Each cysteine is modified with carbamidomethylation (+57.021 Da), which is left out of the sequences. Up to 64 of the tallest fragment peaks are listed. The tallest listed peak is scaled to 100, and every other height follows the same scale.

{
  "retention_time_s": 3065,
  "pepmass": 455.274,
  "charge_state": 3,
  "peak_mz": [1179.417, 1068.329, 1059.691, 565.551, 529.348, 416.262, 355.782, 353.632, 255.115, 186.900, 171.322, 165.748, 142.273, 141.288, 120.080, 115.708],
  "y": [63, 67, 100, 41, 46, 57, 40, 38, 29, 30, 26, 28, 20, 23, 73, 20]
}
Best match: VTVHDGLILQIR
Match probability: 0.60
Other candidates: something else - 0.40
Fragment assignments: y3 at 416.262; y4 at 529.348

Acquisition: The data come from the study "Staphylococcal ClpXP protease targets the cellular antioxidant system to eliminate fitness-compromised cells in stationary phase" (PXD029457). The sample analysed here came from Staphylococcus aureus. Cleaved with trypsin. The data come from Orbitrap Fusion Lumos.